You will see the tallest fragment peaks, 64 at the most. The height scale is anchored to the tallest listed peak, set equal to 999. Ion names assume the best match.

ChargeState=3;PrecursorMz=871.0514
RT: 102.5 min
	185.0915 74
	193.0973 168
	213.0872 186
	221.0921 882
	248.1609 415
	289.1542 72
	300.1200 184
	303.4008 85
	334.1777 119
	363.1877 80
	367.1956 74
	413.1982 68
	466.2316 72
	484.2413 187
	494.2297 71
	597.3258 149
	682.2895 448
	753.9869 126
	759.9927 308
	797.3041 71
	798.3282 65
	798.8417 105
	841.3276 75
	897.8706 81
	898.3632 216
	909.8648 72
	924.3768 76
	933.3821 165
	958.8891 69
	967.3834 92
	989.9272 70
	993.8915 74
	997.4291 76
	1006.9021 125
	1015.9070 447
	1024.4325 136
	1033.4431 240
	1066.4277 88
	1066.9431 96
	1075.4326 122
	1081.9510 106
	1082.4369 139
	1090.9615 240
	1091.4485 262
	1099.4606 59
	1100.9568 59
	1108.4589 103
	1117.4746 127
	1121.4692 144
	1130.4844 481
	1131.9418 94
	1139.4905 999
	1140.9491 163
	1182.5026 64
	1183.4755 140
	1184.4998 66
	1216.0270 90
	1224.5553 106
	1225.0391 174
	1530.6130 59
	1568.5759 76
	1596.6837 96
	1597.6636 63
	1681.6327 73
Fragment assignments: 185.0915: internal PD-CO | 193.0973: a2 | 213.0872: internal PD | 221.0921: b2 | 248.1609: y2 | 300.1200: internal PDS | 334.1777: b3 | 363.1877: y3 | 484.2413: internal PDSLA | 494.2297: y4 | 597.3258: internal PDSLAI | 682.2895: y6 | 759.9927: y21+++ | 797.3041: y7 | 841.3276: y15++ | 897.8706: y16++ | 898.3632: y8 | 924.3768: y17-H2O++ | 933.3821: y17++ | 989.9272: y18++ | 997.4291: y9 | 1024.4325: y19-H2O++ | 1033.4431: y19++ | 1081.9510: y20-H2O++ | 1082.4369: y20-NH3++ | 1090.9615: y20++ | 1108.4589: y10-H2O | 1130.4844: y21-H2O++ | 1139.4905: y21++ | 1183.4755: y11 | 1216.0270: y23-NH3++ | 1224.5553: y23++ | 1568.5759: y14 | 1596.6837: b15-H2O | 1681.6327: y15
Matches:
#1 YGLPDSLAILSEMGEVTDGMMDTK plus a calcium ion in place of two protons (+37.947 Da), site not determined: highly likely, 90%
From protein: PAT complex subunit CCDC47 (CCDC47, Q96A33) | Protein positions: 293-316 | Organism: Homo sapiens | Observed mass: 2610.132 Da

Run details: Material from Homo sapiens was analysed. Sample conditions: material: anti-Flag immunoprecipitate from whole-cell lysate; extract: Flag affinity pull-down, SDS-PAGE gel bands. Digested with trypsin. Fragment spectra were generated by HCD and measured on Q Exactive HF.